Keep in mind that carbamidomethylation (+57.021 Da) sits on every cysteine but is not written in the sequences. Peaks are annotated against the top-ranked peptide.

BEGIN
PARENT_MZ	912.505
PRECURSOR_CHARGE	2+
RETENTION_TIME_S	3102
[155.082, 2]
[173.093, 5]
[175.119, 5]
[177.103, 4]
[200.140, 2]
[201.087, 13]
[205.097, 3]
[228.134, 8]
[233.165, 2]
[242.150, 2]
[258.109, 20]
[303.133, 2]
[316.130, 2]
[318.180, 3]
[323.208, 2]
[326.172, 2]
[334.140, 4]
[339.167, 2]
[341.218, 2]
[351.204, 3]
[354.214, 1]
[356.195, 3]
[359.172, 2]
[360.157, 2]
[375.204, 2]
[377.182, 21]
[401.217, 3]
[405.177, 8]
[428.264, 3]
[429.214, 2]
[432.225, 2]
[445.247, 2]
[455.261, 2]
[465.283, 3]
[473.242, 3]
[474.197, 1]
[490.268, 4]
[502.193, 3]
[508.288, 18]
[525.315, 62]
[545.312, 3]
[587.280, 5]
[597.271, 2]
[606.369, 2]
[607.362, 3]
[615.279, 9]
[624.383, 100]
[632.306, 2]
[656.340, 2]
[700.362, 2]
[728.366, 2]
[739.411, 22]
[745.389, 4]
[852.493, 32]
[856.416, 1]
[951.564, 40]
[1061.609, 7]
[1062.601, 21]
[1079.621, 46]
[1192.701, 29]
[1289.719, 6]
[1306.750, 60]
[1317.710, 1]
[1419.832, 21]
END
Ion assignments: 155.08 = internal PG, 173.09 = a2, 175.12 = y1, 177.10 = internal GF-CO, 200.14 = internal IN-CO, 201.09 = b2, 205.10 = internal GF, 228.13 = internal IN, 242.15 = internal LQ, 258.11 = b3, 316.13 = internal EGF-H2O, 318.18 = internal GFI, 334.14 = internal EGF, 341.22 = internal INL, 351.20 = internal VPGP, 354.21 = y3-NH3, 356.20 = internal NLQ, 375.20 = internal FIN, 377.18 = a4, 405.18 = b4, 428.26 = y4, 432.23 = internal GFIN, 455.26 = internal NLQV, 508.29 = y5-NH3, 525.32 = y5, 607.36 = y6-NH3, 615.28 = b6-NH3, 624.38 = y6, 632.31 = b6, 728.37 = b7-NH3, 739.41 = y7, 745.39 = b7, 852.49 = y8, 856.42 = b8-NH3, 951.56 = y9, 1061.61 = y10-H2O, 1062.60 = y10-NH3, 1079.62 = y10, 1192.70 = y11, 1289.72 = y12-NH3, 1306.75 = y12, 1419.83 = y13
Likeliest peptide: AEGFINLQVIDVPGPVR
Conf.: almost certain, 99%
Other candidates: none close
Theoretical neutral mass: 1822.9941 Da | Share of listed intensity explained: 92% | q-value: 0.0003 | Source protein: Titin (Ttn, A2ASS6) | Position in protein: 14867-14883

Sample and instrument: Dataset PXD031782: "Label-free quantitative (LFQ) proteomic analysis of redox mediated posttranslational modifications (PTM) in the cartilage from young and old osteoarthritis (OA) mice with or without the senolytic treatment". Biological source: Mus musculus. The study asks whether intra-articular senolytic treatment (UBX0101, a p53/MDM2 interaction inhibitor) changes oxidative post-translational modifications (advanced glycation and lipoxidation end products) and protein abundance in knee joint cartilage of young and aged mice with surgically induced osteoarthritis. Young (10 week) and aged (19 month) male mice received anterior cruciate ligament transection and then vehicle or UBX0101 injections, and cartilage proteins were analysed by label-free proteomics. Conditions of this sample: strain: C57BL/6; material: knee joint cartilage; health: osteoarthritis (anterior cruciate ligament transection). The protein sample was treated with trypsin for digestion. Spectrometer: Q Exactive HF.